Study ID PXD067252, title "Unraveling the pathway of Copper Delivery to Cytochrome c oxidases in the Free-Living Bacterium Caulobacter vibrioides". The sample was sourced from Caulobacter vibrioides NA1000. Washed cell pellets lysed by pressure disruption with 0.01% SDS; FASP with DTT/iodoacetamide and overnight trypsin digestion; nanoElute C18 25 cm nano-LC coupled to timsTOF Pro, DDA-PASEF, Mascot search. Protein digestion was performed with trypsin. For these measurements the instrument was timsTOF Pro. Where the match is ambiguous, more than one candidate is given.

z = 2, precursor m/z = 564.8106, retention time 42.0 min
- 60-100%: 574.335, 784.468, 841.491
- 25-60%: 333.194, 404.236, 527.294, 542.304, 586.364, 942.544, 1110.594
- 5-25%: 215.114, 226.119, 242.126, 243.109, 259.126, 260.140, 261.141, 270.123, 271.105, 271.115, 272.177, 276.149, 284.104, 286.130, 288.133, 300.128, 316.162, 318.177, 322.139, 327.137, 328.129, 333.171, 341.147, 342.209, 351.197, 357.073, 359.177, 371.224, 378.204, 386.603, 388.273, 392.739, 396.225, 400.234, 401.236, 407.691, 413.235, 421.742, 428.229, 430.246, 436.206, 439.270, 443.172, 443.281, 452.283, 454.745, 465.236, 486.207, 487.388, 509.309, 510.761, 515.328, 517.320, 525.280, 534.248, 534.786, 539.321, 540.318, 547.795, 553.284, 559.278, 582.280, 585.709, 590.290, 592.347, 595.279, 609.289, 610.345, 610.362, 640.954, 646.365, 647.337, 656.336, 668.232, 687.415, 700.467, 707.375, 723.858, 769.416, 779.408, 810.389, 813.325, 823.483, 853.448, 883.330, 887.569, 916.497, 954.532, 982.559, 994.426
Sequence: WTGPLGLAWK (99%)
Modifications: none
Formula: C56H81N13O12
Precursor mass error: -5.4 ppm
Intensity explained: 32%
Bonds covered: 8 of 9
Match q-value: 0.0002
Protein match: von Willebrand factor type A domain protein (CCNA_00602, A0A0H3C444)
Residues: 139-148
Protein's organism: Caulobacter vibrioides
Precursor neutral mass: 1127.607 Da
Peak identities:
| m/z | ion |
|---|---|
| 260.140 | a2 |
| 270.123 | b2-H2O |
| 288.133 | b2 |
| 316.162 | y2-NH3 |
| 333.194 | y2 |
| 392.739 | y7^2 |
| 404.236 | y3 |
| 428.229 | internal-GLAW |
| 452.283 | internal-PLGLA |
| 517.320 | y4 |
| 574.335 | y5 |
| 687.415 | y6 |
| 707.375 | b7-H2O |
| 784.468 | y7 |
| 841.491 | y8 |
| 942.544 | y9 |